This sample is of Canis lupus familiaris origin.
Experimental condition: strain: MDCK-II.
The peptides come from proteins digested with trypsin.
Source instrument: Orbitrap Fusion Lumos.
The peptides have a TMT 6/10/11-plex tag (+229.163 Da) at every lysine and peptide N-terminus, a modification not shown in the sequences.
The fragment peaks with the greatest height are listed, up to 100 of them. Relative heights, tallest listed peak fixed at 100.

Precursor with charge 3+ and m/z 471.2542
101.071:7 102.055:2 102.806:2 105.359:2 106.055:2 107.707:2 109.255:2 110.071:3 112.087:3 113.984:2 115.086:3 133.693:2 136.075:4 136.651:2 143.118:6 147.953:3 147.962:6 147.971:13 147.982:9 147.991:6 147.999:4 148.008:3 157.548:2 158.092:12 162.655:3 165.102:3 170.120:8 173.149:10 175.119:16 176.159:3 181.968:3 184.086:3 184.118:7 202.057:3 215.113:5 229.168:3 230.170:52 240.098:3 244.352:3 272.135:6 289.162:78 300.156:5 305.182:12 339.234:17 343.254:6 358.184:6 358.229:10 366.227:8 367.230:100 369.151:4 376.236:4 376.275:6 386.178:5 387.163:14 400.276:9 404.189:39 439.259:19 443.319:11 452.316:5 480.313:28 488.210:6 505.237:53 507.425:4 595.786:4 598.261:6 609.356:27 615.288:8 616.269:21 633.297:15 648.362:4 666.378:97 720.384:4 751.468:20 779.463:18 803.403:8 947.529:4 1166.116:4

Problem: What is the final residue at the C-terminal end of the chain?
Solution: Arginine, written R.

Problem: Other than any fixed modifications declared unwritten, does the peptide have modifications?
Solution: The answer is no.

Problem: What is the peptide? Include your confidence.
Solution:
1. HLEGLQTDGGR | secure

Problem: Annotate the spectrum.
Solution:
175.119: y1
289.162: y3
404.189: y4
505.237: y5
633.297: y6
803.403: y8
367.230: b1
184.118: b1 2+
480.313: b2
609.356: b3
305.182: b3 2+
666.378: b4
779.463: b5
158.092: y1-NH3
215.113: y2-NH3
272.135: y3-NH3
386.178: y4-H2O
387.163: y4-NH3
488.210: y5-NH3
615.288: y6-H2O
616.269: y6-NH3
648.362: b4-H2O
339.234: a1
452.316: a2
751.468: a5
300.156: int. LEG
101.071: imm(Q)
102.055: imm(E)
110.071: imm(H)
112.087: imm(R-NH3)
230.170: tag ion

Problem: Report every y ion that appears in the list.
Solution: y1, y3, y4, y5, y6 and y8.

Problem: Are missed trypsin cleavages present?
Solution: No.

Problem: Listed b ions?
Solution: b1, b2, b3, b4 and b5.

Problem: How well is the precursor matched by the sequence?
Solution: We calculate m/z 471.2546, so the error is -0.7 ppm.